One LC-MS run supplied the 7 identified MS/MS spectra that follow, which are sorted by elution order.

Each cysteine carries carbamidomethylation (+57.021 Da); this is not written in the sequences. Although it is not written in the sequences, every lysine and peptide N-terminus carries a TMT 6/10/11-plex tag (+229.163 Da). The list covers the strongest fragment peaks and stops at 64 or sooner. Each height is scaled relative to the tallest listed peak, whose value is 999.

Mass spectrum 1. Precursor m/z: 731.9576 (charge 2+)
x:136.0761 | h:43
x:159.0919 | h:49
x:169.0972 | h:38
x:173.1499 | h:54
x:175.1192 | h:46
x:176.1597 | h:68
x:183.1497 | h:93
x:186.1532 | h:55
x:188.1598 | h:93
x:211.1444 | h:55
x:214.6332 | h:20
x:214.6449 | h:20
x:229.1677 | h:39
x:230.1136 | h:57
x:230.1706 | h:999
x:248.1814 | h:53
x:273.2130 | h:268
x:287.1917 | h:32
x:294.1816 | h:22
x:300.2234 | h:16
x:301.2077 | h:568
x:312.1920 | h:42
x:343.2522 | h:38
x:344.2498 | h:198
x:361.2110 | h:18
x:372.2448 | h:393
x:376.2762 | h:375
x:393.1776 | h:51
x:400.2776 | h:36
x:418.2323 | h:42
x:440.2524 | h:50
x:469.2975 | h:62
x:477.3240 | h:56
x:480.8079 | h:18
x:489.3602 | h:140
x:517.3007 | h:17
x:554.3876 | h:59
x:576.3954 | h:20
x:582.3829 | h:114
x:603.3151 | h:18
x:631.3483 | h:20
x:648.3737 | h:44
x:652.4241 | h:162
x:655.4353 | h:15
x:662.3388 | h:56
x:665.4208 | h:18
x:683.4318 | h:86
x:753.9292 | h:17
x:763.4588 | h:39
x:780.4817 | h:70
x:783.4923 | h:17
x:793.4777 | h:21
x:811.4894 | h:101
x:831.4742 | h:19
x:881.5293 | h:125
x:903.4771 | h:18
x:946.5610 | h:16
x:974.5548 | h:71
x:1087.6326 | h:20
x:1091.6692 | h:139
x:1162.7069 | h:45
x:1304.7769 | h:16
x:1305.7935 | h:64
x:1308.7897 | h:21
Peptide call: AAPITQYLK, 0.99
Annotation:
y1 376.2762
y2 489.3602
y3 652.4241
y4 780.4817
y5 881.5293
y7 1091.6692
y8 1162.7069
b1 301.2077
b2 372.2448
b3 469.2975
b4 582.3829
b5 683.4318
b6 811.4894
b7 974.5548
b8 1087.6326
y4-NH3 763.4588
b5-H2O 665.4208
b6-H2O 793.4777
a1 273.2130
a2 344.2498
a4 554.3876
a5 655.4353
a6 783.4923
a7 946.5610
int. AP 169.0972
int. PI-CO 183.1497
int. PI 211.1444
int. TQ 230.1136
int. PIT-H2O 294.1816
int. PIT 312.1920
int. TQY 393.1776
int. PITQ 440.2524
int. PITQY 603.3151
imm. Y 136.0761
cleaved tag 230.1706

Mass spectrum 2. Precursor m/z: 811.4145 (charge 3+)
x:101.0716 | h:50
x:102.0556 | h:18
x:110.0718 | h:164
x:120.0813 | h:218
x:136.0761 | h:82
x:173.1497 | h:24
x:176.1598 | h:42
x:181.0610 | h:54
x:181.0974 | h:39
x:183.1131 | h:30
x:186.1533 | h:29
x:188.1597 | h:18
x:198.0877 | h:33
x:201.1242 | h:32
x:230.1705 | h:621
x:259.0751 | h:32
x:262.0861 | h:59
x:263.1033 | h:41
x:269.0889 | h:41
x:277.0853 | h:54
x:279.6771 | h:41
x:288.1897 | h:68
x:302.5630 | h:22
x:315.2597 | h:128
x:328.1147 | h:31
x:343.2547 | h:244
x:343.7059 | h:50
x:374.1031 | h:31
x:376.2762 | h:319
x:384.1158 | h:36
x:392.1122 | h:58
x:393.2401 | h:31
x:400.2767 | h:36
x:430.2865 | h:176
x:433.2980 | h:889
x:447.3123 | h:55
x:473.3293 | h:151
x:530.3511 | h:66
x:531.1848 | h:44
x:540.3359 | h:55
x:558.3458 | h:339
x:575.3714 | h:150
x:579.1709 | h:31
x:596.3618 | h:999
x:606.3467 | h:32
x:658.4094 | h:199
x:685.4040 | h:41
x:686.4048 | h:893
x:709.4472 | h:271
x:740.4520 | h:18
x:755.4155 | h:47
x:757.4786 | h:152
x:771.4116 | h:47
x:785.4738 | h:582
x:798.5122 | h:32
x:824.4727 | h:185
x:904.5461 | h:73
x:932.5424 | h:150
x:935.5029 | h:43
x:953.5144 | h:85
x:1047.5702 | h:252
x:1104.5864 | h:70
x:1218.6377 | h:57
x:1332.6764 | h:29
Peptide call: ISQQVFDGNNM(+15.99)EDIYGK, 0.99
Annotation:
y1 376.2762
y2 433.2980
y3 596.3618
y4 709.4472
y5 824.4727
y6 953.5144
b1 343.2547
b2 430.2865
b3 558.3458
b4 686.4048
b5 785.4738
b6 932.5424
b7 1047.5702
b8 1104.5864
b9 1218.6377
b10 1332.6764
y6-H2O 935.5029
b3-H2O 540.3359
a1 315.2597
a3 530.3511
a4 658.4094
a5 757.4786
a6 904.5461
int. M(+15.99)E-H2O 259.0751
int. NM(+15.99) 262.0861
int. FD 263.1033
int. M(+15.99)E 277.0853
int. M(+15.99)ED-H2O 374.1031
int. M(+15.99)ED 392.1122
imm. Q 101.0716
imm. E 102.0556
imm. F 120.0813
imm. Y 136.0761
cleaved tag 230.1705

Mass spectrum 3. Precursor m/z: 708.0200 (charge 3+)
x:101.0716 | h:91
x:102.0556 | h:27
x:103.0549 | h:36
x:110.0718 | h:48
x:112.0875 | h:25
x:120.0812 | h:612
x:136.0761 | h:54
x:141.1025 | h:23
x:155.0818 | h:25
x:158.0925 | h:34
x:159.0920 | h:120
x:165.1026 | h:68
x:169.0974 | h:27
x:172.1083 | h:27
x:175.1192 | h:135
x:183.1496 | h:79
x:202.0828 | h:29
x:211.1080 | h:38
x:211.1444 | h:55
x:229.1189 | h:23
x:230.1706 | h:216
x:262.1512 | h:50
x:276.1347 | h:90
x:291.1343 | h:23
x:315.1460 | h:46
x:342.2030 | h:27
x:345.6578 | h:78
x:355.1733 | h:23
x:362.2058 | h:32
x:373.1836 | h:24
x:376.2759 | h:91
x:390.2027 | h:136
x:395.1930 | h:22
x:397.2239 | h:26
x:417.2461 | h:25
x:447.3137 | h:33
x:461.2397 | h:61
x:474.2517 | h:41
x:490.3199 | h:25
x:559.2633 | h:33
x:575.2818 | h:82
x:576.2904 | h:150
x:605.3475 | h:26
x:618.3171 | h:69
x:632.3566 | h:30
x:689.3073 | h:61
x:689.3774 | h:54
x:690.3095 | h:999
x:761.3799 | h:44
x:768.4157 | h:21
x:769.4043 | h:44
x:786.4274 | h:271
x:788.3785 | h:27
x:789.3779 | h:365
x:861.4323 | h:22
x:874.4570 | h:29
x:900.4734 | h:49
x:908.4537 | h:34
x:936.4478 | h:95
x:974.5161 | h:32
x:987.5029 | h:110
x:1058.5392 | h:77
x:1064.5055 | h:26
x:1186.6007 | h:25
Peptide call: CANDVFQASNPLWQSR, 0.99
Annotation:
y1 175.1192
y2 262.1512
y4 576.2904
y5 689.3774
y6 786.4274
y7 900.4734
y8 987.5029
y9 1058.5392
y10 1186.6007
b1 390.2027
b2 461.2397
b3 575.2818
b4 690.3095
b5 789.3779
b6 936.4478
b7 1064.5055
y1-NH3 158.0925
y3-NH3 373.1836
y4-NH3 559.2633
y6-H2O 768.4157
y6-NH3 769.4043
a1 362.2058
a5 761.3799
a6 908.4537
int. PL-CO 183.1496
int. SN 202.0828
int. PL 211.1444
int. FQ 276.1347
int. WQ 315.1460
int. PLW 397.2239
imm. Q 101.0716
imm. R-NH3 112.0875
imm. F 120.0812
imm. W 159.0920
cleaved tag 230.1706

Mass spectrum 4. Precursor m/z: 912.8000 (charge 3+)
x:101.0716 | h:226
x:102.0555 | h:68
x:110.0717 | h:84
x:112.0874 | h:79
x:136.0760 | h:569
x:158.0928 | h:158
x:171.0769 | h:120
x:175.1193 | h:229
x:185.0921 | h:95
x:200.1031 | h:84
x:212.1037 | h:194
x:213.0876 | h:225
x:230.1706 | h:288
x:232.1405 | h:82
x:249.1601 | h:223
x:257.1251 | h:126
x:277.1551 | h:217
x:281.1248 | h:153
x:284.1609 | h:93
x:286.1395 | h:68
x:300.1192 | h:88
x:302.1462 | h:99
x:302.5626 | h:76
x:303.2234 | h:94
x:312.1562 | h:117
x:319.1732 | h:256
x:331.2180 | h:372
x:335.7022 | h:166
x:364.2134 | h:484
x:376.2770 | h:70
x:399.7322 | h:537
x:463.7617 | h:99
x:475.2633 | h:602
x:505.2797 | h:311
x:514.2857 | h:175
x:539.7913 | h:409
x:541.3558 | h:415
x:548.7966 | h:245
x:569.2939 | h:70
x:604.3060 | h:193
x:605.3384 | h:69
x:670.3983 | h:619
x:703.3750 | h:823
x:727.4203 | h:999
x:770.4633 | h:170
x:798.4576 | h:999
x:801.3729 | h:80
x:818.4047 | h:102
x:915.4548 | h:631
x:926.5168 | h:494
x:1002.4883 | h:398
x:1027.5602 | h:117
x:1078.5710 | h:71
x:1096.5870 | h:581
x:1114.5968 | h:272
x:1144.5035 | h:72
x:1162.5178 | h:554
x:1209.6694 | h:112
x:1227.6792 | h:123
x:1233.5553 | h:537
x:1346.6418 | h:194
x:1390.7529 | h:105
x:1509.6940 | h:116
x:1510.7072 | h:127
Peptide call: TPLEGAQTSIYLACSPDVEGVSGR, 0.99
Annotation:
y1 175.1193
y2 232.1405
y3 319.1732
y5 475.2633
y6 604.3060
y7 703.3750
y8 818.4047
y9 915.4548
y10 1002.4883
y11 1162.5178
y12 1233.5553
y13 1346.6418
y14 1509.6940
b1 331.2180
b3 541.3558
b4 670.3983
b5 727.4203
b6 798.4576
b7 926.5168
b8 1027.5602
b9 1114.5968
b10 1227.6792
b11 1390.7529
y1-NH3 158.0928
y3-NH3 302.1462
y8-NH3 801.3729
y11-H2O 1144.5035
b9-H2O 1096.5870
b10-H2O 1209.6694
a1 303.2234
a6 770.4633
int. SP 185.0921
int. AQ 200.1031
int. PD 213.0876
int. IY-CO 249.1601
int. GAQ 257.1251
int. IY 277.1551
int. VEG 286.1395
int. SPD 300.1192
int. PDV 312.1562
imm. Q 101.0716
imm. E 102.0555
imm. R-NH3 112.0874
imm. Y 136.0760
cleaved tag 230.1706
y14 iso1 1510.7072

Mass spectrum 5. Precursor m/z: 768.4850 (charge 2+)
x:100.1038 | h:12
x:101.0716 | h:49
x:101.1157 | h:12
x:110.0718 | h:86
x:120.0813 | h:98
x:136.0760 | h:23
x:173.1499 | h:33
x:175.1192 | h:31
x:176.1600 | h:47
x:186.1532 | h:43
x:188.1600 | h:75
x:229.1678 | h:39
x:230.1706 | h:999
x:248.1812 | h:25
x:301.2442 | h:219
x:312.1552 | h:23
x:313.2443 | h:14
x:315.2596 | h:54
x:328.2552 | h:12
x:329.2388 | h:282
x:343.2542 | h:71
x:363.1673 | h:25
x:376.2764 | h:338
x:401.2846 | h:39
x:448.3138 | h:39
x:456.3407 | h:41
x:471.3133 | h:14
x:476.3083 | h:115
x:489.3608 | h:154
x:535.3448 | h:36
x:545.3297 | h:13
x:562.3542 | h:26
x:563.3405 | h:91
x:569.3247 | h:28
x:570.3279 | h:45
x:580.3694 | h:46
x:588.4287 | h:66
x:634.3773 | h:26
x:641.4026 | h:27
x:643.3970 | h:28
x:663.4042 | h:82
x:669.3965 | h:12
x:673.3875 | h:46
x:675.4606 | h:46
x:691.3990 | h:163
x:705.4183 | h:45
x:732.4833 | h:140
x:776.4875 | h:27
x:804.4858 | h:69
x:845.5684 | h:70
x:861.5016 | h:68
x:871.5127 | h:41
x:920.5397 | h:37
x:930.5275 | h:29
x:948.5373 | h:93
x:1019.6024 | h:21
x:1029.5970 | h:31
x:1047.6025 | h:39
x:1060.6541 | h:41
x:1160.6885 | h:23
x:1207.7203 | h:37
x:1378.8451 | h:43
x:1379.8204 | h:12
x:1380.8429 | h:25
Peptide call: VFSQLGSVLK, 0.99
Annotation:
y1 376.2764
y2 489.3608
y3 588.4287
y4 675.4606
y5 732.4833
y6 845.5684
y8 1060.6541
y9 1207.7203
b1 329.2388
b2 476.3083
b3 563.3405
b4 691.3990
b5 804.4858
b6 861.5016
b7 948.5373
b8 1047.6025
b9 1160.6885
b3-H2O 545.3297
b4-H2O 673.3875
b7-H2O 930.5275
b8-H2O 1029.5970
a1 301.2442
a2 448.3138
a3 535.3448
a4 663.4042
a5 776.4875
a7 920.5397
int. FSQ 363.1673
imm. Q 101.0716
imm. F 120.0813
cleaved tag 230.1706

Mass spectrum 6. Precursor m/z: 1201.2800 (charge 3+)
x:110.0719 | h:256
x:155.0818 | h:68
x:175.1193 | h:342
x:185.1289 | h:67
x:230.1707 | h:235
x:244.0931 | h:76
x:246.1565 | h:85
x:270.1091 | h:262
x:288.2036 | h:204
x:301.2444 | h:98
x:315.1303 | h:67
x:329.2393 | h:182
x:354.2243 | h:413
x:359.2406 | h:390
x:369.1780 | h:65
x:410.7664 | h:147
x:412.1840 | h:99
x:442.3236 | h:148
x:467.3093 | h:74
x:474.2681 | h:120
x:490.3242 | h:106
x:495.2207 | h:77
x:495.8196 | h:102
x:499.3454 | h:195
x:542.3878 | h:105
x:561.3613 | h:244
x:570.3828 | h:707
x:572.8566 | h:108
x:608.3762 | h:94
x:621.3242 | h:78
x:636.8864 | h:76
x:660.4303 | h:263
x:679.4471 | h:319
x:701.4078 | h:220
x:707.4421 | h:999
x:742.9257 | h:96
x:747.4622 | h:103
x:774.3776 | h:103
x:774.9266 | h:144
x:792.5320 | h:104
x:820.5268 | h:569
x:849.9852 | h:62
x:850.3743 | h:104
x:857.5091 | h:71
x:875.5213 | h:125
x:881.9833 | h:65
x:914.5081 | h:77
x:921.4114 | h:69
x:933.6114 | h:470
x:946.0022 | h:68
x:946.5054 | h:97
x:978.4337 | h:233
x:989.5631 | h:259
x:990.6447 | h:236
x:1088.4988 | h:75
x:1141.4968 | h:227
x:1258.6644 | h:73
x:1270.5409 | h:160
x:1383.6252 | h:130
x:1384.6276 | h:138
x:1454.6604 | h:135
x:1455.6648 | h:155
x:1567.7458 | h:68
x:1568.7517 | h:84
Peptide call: FLAVSQNPGDVLTPVPTGSQEFGAADQQDDLR, 0.90
Annotation:
y1 175.1193
y2 288.2036
y6 774.3776
y10 1088.4988
b2 490.3242
b3 561.3613
b4 660.4303
b5 747.4622
b6 875.5213
b7 989.5631
b10 1258.6644
b6-H2O 857.5091
cleaved tag 230.1707

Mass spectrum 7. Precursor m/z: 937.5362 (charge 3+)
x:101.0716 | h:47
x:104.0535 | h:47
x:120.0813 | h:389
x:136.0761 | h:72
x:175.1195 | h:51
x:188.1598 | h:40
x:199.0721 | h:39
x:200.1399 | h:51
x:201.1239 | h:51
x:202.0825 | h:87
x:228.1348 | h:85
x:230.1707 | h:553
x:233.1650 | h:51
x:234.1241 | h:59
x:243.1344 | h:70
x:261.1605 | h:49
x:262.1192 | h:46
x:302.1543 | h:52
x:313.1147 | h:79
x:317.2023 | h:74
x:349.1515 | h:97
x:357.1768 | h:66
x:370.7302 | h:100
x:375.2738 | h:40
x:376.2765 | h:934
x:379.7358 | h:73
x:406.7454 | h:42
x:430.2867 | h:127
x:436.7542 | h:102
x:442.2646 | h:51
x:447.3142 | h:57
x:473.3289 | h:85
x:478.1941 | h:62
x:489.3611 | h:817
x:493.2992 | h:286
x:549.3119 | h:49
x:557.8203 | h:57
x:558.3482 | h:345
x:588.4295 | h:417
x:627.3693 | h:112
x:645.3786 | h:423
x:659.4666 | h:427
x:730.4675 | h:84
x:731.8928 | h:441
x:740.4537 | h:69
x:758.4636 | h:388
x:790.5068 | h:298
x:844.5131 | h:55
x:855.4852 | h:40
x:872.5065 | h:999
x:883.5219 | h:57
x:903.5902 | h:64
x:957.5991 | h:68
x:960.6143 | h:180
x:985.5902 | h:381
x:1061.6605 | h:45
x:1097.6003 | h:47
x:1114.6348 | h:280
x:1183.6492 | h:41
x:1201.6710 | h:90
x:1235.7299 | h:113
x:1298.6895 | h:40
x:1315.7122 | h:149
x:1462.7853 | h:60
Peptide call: SLQSLNIESNFISSTGLMAVLK, 0.99
Annotation:
y1 376.2765
y2 489.3611
y3 588.4295
y4 659.4666
y5 790.5068
y6 903.5902
y7 960.6143
y8 1061.6605
y10 1235.7299
b1 317.2023
b2 430.2867
b3 558.3482
b4 645.3786
b5 758.4636
b6 872.5065
b7 985.5902
b8 1114.6348
b9 1201.6710
b10 1315.7122
b11 1462.7853
b4-H2O 627.3693
b5-H2O 740.4537
b6-NH3 855.4852
b8-NH3 1097.6003
b9-H2O 1183.6492
b10-NH3 1298.6895
a5 730.4675
a6 844.5131
a7 957.5991
int. LN-CO 200.1399
int. SL 201.1239
int. SN 202.0825
int. LN 228.1348
int. FI-CO 233.1650
int. NF-CO 234.1241
int. IE 243.1344
int. FI 261.1605
int. NF 262.1192
int. GLM 302.1543
int. SNF 349.1515
int. NIE 357.1768
int. LQSL 442.2646
int. ESNF 478.1941
imm. Q 101.0716
imm. M 104.0535
imm. F 120.0813
cleaved tag 230.1707

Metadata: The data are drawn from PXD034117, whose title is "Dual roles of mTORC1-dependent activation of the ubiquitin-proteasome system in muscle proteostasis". Origin (species): Mus musculus. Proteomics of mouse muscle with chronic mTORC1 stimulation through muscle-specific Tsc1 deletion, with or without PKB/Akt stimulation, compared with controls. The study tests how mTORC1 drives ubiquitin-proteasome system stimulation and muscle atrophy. Recorded for this sample: material: skeletal muscle. Enzyme used for proteolysis: trypsin. MS used: Q Exactive HF.